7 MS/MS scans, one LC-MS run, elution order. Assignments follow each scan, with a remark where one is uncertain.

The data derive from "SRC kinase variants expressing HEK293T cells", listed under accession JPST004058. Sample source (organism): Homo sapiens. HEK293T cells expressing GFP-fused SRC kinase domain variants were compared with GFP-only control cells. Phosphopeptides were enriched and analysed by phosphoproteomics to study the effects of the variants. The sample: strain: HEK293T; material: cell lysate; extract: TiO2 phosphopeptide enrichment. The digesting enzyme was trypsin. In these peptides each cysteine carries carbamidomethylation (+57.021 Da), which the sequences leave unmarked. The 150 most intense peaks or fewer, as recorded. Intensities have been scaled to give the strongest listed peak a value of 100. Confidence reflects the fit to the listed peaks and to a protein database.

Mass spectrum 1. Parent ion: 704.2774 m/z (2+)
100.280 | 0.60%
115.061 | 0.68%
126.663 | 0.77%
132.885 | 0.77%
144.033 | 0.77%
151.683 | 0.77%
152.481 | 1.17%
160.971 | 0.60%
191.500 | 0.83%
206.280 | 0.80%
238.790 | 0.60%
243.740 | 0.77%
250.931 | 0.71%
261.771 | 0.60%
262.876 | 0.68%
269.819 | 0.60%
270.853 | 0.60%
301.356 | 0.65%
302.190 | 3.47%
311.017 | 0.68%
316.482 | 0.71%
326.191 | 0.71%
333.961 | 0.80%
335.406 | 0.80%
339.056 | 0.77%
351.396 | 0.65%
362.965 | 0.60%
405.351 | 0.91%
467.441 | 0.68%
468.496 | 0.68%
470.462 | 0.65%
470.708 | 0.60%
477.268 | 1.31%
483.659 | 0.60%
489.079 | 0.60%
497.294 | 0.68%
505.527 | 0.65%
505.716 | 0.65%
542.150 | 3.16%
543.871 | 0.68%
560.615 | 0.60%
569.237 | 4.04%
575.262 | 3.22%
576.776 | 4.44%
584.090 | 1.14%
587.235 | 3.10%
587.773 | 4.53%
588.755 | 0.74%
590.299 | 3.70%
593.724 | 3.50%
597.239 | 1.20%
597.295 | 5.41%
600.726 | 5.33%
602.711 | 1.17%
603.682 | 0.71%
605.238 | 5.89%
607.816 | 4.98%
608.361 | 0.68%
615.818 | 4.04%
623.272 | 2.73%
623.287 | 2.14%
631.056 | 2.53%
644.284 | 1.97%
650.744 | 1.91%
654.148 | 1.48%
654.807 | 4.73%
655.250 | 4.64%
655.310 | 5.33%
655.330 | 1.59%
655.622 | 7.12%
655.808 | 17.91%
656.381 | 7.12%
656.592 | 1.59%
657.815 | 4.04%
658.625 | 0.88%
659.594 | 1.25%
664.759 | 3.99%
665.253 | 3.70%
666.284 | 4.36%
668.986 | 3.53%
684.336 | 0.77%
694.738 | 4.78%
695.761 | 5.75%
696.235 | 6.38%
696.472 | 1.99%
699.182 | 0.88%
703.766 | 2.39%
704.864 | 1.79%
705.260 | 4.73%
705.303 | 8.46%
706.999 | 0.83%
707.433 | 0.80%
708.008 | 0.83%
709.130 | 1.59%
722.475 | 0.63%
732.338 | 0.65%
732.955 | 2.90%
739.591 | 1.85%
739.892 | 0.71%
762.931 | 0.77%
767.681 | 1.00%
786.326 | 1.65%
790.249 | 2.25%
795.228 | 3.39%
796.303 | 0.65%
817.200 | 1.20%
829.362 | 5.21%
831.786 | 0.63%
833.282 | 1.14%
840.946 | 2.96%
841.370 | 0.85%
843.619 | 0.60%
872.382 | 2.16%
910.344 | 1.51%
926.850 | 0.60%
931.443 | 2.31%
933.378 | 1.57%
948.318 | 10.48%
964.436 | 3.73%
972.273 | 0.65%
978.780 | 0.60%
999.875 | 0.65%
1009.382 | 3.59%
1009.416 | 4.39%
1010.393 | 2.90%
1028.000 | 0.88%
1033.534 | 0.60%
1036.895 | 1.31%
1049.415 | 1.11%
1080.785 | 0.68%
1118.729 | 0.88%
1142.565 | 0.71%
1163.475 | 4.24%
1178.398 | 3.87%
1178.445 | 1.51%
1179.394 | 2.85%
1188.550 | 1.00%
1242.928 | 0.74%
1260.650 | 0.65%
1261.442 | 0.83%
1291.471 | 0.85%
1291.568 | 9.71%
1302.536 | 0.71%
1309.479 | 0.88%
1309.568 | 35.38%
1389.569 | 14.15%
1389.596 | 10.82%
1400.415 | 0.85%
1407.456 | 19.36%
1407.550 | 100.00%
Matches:
* TKETDS(+79.97)PST(+79.97)PGK 0.65
* TKETDS(+79.97)PS(+79.97)TPGK 0.20
Localization is not certain.
Protein's organism: Homo sapiens | Neutral mass: 1406.540 Da
Peak annotations (first sequence): y5 at 569.237 | b5 at 575.262 | b10++ at 602.711 | b6-H3PO4 at 644.284 | y6 at 666.284 | parent-NH3++ at 695.761 | y7 at 833.282 | y8 at 948.318 | b9-H3PO4 at 1009.382 | b9-H3PO4 isotope at 1010.393 | y10 at 1178.398 | y10 isotope at 1179.394 | b11 at 1261.442 | parent at 1407.550

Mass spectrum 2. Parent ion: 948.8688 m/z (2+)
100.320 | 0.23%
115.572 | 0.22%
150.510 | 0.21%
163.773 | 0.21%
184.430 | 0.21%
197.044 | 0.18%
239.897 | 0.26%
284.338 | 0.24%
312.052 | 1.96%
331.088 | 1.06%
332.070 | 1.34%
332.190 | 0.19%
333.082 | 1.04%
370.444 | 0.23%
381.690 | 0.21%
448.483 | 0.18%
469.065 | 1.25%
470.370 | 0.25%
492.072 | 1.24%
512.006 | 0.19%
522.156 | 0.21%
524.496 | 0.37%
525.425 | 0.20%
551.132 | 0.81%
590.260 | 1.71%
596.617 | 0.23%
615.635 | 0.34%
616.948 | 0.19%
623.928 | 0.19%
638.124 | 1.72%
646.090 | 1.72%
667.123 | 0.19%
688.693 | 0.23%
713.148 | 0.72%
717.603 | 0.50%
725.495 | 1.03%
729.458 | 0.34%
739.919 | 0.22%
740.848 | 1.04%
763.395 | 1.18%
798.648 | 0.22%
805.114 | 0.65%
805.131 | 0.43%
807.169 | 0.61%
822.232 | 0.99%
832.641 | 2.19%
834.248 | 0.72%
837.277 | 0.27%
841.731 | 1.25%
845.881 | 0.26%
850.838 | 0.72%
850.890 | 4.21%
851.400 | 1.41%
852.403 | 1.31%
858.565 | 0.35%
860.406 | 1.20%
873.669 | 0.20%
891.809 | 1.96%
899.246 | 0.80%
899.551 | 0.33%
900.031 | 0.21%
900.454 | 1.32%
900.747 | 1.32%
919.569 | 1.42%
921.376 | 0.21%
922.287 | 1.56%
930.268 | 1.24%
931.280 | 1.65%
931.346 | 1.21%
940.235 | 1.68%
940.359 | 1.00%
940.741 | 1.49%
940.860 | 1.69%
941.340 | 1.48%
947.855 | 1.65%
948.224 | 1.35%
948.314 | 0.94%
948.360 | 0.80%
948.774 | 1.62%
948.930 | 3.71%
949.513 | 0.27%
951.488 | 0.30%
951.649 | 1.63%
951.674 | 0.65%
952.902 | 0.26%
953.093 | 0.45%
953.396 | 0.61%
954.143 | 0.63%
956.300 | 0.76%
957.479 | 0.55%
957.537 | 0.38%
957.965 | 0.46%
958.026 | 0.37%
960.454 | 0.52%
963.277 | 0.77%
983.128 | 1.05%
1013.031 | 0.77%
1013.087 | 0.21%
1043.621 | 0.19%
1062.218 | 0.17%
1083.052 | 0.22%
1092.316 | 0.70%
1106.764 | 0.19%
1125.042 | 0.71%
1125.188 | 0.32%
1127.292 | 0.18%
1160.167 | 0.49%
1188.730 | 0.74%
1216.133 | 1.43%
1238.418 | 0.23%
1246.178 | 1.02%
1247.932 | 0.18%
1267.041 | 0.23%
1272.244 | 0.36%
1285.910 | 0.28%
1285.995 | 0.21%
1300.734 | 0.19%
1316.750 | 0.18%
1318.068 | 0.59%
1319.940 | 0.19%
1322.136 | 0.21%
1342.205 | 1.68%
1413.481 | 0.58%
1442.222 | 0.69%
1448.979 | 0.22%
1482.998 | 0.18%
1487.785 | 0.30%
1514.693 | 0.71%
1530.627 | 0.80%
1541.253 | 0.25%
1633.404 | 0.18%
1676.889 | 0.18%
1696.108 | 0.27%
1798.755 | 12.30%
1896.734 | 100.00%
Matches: none found
Neutral mass: 1895.723 Da

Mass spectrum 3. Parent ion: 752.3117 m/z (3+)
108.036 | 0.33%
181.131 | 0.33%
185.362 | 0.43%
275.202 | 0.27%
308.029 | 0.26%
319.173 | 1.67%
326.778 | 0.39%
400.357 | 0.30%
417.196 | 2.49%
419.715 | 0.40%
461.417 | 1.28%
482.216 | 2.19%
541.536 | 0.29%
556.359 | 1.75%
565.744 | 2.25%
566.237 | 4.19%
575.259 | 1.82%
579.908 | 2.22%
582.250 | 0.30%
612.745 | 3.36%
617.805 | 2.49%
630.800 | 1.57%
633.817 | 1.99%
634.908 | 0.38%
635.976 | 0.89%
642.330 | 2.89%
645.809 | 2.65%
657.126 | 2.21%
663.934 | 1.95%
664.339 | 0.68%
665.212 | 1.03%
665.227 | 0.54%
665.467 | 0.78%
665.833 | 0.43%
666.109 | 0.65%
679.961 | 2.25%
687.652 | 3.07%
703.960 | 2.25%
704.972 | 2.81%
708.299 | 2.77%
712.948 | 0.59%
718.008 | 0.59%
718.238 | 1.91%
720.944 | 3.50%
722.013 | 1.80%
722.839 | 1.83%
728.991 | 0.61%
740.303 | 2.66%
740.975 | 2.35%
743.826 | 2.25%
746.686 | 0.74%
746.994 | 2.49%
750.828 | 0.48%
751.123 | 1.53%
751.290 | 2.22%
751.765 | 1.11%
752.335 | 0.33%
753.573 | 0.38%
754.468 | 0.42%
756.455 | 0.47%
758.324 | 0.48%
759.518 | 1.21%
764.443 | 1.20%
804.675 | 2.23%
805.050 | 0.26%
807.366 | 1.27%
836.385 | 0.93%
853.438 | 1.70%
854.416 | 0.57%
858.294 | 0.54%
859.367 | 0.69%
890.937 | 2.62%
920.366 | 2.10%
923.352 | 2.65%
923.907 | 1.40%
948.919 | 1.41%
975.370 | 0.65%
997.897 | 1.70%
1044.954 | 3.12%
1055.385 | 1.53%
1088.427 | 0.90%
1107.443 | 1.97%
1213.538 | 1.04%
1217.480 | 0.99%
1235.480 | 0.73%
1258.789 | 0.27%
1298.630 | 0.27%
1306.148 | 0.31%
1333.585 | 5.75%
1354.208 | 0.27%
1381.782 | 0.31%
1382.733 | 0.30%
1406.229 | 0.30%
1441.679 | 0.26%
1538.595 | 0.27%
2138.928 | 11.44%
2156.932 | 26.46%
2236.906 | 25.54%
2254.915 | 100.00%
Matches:
* ESLSTHTS(+79.97)PSQS(+79.97)PNSVHGSR 0.35
* ESLST(+79.97)HTSPSQS(+79.97)PNSVHGSR 0.20
* ES(+79.97)LSTHTSPSQS(+79.97)PNSVHGSR 0.10
* ESLS(+79.97)THTSPSQS(+79.97)PNSVHGSR 0.10
Localization is not certain.
Neutral mass: 2253.913 Da
Peak annotations (first sequence): y3 at 319.173 | b4 at 417.196 | y10-H2O++ at 565.744 | y10-NH3++ at 566.237 | y12-H3PO4++ at 617.805 | y6 at 642.330 | b14-H3PO4++ at 758.324 | y8 at 853.438 | b8 at 923.352 | b10 at 1107.443 | b11-H2O at 1217.480 | b11 at 1235.480 | parent at 2254.915

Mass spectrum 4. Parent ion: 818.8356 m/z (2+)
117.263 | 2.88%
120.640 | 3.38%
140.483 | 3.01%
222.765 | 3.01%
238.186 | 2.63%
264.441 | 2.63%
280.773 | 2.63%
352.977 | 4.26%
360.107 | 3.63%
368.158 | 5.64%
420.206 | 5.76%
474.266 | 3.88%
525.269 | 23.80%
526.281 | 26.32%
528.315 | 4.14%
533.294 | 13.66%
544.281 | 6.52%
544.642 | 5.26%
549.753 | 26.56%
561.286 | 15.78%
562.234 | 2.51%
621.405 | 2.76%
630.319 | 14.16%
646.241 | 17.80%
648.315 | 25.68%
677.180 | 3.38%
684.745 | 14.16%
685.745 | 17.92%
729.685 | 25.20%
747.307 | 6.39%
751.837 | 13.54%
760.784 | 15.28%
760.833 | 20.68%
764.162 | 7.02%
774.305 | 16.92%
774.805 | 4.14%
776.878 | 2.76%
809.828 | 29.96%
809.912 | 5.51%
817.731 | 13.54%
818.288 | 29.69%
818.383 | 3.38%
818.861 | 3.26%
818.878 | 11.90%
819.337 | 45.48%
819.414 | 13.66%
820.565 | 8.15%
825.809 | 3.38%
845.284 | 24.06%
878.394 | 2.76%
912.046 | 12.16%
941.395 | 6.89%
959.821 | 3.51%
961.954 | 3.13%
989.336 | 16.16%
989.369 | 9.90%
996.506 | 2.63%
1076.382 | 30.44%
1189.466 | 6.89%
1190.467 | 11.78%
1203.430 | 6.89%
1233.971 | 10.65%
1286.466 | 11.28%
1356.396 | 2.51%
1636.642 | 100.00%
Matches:
* ASTTSLSGSDS(+79.97)ETEGK 0.45
* ASTTSLSGSDSET(+79.97)EGK 0.45
Localization is not certain.
Protein's organism: Homo sapiens | Neutral mass: 1635.657 Da
Peak annotations (first sequence): b6 at 561.286 | b7-H2O at 630.319 | b7 at 648.315 | y7-H3PO4 at 747.307 | y15-H2O++ at 774.305 | y15-H2O++ isotope at 774.805 | parent-H2O++ at 809.828 | y7 at 845.284 | y9 at 989.336 | y10 at 1076.382 | y11 at 1189.466 | b12 at 1203.430 | b13-H2O at 1286.466 | parent at 1636.642

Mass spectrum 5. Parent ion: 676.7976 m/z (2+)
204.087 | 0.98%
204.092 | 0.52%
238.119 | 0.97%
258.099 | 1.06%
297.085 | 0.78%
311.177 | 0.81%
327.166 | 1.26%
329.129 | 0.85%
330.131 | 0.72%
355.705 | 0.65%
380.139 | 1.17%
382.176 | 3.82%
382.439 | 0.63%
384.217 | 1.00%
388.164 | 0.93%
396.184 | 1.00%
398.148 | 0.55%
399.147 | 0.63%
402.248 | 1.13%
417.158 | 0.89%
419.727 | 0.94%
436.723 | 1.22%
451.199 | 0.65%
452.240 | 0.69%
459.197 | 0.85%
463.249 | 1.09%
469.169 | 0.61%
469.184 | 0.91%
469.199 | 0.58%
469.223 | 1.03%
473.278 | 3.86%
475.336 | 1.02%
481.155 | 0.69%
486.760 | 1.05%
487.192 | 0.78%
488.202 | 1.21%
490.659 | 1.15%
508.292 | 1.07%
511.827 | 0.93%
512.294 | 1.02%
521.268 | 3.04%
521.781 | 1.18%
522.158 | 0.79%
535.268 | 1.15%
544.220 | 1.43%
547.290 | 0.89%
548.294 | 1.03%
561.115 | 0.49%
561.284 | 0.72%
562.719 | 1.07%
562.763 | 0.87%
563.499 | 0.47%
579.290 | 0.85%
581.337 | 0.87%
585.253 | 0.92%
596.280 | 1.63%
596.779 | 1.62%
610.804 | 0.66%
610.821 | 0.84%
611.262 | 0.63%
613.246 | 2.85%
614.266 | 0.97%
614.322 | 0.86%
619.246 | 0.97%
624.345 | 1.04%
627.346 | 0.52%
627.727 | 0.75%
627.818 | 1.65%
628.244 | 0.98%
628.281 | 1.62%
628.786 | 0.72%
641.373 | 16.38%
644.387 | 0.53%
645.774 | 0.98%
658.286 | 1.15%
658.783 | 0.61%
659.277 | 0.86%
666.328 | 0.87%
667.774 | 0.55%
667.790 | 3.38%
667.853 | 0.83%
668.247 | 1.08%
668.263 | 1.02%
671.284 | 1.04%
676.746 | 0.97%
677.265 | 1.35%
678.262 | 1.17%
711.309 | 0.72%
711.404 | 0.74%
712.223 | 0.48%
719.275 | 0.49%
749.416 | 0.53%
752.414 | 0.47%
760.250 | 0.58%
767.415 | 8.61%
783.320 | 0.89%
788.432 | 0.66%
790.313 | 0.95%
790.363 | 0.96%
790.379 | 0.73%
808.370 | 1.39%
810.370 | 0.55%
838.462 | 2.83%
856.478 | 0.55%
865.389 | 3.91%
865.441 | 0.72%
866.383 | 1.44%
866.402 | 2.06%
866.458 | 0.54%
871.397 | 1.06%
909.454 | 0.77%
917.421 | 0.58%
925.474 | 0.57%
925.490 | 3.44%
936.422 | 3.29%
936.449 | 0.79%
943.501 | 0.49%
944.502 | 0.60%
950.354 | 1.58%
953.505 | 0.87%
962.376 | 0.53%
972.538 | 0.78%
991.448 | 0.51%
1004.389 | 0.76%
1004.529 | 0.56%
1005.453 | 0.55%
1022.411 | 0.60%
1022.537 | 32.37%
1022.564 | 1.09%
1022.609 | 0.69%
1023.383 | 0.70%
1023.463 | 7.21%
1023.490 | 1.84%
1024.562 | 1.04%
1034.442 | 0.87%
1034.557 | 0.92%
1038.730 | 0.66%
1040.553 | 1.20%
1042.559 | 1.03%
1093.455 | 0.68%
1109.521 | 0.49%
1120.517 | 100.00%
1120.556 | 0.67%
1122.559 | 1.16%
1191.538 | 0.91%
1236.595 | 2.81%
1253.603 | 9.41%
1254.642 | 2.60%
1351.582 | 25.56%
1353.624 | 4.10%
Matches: unidentified
Neutral mass: 1351.581 Da

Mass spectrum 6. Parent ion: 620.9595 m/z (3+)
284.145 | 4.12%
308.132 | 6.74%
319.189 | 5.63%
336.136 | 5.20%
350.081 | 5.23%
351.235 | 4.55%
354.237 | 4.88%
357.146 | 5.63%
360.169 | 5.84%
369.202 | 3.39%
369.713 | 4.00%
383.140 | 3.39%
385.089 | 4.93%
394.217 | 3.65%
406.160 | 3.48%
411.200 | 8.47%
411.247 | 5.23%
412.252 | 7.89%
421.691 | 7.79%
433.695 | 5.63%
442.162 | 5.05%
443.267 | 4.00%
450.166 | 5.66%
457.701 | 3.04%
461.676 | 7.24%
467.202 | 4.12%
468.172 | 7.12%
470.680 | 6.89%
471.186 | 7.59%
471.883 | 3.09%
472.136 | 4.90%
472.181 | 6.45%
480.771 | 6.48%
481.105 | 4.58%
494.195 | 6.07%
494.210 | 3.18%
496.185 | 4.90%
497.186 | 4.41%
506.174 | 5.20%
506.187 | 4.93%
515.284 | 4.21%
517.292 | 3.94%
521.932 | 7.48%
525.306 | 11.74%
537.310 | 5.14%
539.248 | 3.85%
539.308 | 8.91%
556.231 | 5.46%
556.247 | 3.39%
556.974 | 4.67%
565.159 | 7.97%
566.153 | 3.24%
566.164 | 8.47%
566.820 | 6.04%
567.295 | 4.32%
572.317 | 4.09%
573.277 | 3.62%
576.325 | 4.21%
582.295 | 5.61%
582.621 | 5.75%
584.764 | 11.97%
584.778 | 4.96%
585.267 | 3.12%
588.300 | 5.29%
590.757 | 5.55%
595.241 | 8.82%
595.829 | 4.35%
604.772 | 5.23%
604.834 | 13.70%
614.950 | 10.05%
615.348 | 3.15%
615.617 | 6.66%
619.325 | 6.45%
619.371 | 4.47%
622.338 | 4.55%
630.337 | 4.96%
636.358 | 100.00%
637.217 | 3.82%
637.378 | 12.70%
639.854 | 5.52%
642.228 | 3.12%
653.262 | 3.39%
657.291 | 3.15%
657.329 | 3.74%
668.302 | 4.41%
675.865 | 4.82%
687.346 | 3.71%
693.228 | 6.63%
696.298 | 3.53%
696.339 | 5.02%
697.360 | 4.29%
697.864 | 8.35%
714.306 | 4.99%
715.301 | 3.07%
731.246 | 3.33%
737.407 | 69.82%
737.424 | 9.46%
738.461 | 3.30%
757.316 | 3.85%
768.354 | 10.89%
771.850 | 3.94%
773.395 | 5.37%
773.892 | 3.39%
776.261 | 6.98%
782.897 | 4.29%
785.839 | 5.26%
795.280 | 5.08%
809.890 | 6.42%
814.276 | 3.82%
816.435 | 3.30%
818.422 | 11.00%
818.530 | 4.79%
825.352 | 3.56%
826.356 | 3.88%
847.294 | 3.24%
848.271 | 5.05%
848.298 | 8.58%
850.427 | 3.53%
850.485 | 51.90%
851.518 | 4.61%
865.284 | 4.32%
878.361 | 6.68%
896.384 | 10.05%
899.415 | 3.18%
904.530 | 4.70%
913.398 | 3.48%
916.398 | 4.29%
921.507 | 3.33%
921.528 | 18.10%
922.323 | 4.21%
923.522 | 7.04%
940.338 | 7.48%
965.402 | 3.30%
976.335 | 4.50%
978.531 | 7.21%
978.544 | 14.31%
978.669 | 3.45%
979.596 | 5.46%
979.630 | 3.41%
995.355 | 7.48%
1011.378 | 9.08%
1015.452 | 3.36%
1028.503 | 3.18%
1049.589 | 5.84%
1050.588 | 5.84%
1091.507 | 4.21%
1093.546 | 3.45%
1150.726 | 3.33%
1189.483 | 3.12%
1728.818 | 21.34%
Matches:
* QAS(+79.97)TDAGTAGALTPQHVR 0.65
* QAST(+79.97)DAGTAGALTPQHVR 0.30
Localization is not certain.
Protein's organism: Homo sapiens | Neutral mass: 1859.857 Da
Peak annotations (first sequence): b3-NH3 at 350.081 | y6++ at 369.202 | y3-NH3 at 394.217 | y3 at 411.247 | y9-H2O++ at 480.771 | y10++ at 525.306 | y4 at 539.308 | b6-H3PO4 at 556.231 | b5-H2O at 565.159 | b5-NH3 at 566.153 | y11-H2O++ at 566.820 | parent-H3PO4+++ at 588.300 | y12-NH3++ at 595.829 | parent-H2O+++ at 614.950 | y5-NH3 at 619.325 | y5 at 636.358 | y13++ at 639.854 | b7-H2O at 693.228 | y14++ at 697.360 | b8-H3PO4 at 714.306 | y6 at 737.407 | b16-NH3++ at 785.839 | y7 at 850.485 | b11-H3PO4 at 913.398 | y8 at 921.528 | b10-H2O at 922.323 | b10 at 940.338 | y9 at 978.544 | b11 at 1011.378 | y10 at 1049.589 | y10 isotope at 1050.588

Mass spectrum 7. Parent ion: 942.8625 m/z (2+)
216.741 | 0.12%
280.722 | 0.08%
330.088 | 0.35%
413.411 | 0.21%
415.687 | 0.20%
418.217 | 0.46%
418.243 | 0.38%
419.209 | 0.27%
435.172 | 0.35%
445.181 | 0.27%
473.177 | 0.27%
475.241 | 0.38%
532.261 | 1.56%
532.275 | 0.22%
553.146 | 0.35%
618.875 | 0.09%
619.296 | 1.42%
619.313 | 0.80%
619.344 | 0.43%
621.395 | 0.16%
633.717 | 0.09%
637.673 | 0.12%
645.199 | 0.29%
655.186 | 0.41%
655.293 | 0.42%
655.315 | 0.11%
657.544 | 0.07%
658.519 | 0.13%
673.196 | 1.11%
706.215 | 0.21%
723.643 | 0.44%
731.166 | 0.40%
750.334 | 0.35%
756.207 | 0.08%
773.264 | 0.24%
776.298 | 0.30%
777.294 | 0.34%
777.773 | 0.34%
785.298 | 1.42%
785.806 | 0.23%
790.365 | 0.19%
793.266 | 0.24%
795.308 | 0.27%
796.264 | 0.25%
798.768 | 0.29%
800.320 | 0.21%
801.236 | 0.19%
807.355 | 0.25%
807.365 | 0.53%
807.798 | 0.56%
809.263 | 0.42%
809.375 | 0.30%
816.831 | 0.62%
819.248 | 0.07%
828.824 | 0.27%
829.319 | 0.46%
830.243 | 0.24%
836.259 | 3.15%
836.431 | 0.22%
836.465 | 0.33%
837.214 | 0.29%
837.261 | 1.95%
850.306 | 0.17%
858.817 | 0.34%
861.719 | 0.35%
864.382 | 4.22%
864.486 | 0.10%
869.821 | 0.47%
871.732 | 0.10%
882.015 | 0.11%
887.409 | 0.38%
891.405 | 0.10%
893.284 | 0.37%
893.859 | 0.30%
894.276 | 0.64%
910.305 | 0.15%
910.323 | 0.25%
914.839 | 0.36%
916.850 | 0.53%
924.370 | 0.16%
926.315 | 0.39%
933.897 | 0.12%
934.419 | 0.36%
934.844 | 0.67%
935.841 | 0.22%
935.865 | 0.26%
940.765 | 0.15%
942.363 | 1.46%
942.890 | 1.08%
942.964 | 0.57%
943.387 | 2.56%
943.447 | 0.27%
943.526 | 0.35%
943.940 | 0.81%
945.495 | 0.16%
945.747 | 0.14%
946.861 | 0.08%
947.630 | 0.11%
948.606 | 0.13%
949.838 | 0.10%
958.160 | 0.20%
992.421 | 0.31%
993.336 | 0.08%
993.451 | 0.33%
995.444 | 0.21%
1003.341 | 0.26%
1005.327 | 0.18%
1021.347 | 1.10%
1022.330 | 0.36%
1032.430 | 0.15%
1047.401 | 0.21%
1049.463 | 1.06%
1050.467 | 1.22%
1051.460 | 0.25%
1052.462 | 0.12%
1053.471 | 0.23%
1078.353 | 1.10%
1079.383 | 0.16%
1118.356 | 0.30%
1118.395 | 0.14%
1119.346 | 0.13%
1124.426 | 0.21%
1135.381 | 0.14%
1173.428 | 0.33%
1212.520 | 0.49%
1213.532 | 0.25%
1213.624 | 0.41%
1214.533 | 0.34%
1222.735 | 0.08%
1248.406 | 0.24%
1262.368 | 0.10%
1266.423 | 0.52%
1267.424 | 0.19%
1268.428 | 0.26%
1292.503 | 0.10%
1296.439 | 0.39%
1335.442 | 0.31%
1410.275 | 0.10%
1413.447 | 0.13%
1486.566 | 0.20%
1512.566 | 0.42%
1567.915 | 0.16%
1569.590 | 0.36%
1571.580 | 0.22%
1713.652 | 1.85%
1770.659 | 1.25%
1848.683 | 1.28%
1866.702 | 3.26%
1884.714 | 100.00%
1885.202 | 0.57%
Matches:
* GGGGSGGY(+79.97)YGQGGMSGGGWR 0.85
Mods: phosphorylation on Y8 | Protein's organism: Homo sapiens | Neutral mass: 1883.710 Da
Peak annotations: y3 at 418.217 | y4 at 475.241 | y5 at 532.261 | y6 at 619.296 | a8 at 645.199 | b8-H2O at 655.186 | b8 at 673.196 | y7 at 750.334 | y15-H2O++ at 776.298 | y15++ at 785.298 | y15++ isotope at 785.806 | y8 at 807.355 | y16++ at 828.824 | y16++ isotope at 829.319 | b9 at 836.259 | y9 at 864.382 | b10 at 893.284 | parent-H3PO4++ at 893.859 | y10 at 992.421 | b11-H2O at 1003.341 | b11 at 1021.347 | y11-NH3 at 1032.430 | y11 at 1049.463 | y11 isotope at 1050.467 | b12 at 1078.353 | b13-NH3 at 1118.356 | b13 at 1135.381 | y12 at 1212.520 | y12 isotope at 1213.532 | y12 2nd isotope at 1214.533 | b14-H2O at 1248.406 | b14 at 1266.423 | b14 isotope at 1267.424 | b14 2nd isotope at 1268.428 | b15-H2O at 1335.442 | y14 at 1512.566 | y15 at 1569.590 | y17 at 1713.652 | y18 at 1770.659 | parent at 1884.714